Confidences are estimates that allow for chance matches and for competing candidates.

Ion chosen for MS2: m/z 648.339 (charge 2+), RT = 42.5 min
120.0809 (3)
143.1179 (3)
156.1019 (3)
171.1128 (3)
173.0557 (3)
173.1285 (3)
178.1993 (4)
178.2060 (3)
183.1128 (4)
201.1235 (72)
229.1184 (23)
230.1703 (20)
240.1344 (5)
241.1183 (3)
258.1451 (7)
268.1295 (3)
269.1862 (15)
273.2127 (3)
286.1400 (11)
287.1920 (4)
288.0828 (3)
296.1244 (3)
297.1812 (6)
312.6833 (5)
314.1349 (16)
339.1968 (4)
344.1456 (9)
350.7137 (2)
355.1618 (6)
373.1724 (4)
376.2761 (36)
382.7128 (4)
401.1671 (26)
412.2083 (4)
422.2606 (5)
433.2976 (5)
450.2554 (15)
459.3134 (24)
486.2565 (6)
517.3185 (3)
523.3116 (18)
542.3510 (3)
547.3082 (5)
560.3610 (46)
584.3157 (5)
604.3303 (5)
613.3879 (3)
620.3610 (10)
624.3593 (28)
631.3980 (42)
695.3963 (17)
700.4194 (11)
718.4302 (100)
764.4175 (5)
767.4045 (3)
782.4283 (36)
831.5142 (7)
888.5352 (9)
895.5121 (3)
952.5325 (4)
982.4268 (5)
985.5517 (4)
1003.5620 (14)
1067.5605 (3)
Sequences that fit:
1) DIDGLSATM(ox)K(tmt) - very strong
Mods: oxidation on M9 and a TMT 6/10/11-plex tag on K10 | Calculated monoisotopic mass: 1294.6642 Da | Matched intensity: 75% | Bonds covered: 8 of 9 | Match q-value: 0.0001 | Source protein: Mitochondrial potassium channel (Ccdc51, Q3URS9) | Residues: 290-299 | Protein's organism: Mus musculus | Precursor neutral mass: 1294.663 Da
Matched peaks: 718.43 y5-CH4SO; 201.12 a2; 560.36 y3-CH4SO; 631.40 y4-CH4SO; 782.43 y5; 376.28 y1; 624.36 y3; 401.17 b4; 459.31 y2-CH4SO; 229.12 b2; 230.17 tag ion; 523.31 y2; 695.40 y4; 1003.56 y8-CH4SO; 286.14 internal IDG; 888.54 y7-CH4SO; 344.15 b3; 831.51 y6-CH4SO; 258.15 internal GLS; 764.42 y5-H2O; 240.13 internal GLS-H2O; 952.53 y7; 382.71 y5-H2O^2; 373.17 a4; 1067.56 y8; 895.51 y6

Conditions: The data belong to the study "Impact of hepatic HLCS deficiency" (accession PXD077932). Sampled organism(s): Mus musculus. Sample conditions: run type: fraction series; material: liver; genotype: Hlcs floxed; time: 24 h fasted; tmt mix: eGFP-injected control and iCre-injected Hlcs liver knockout; fraction: 9. Proteolytic enzyme: trypsin. How were the spectra acquired? On Orbitrap Fusion Lumos, using HCD.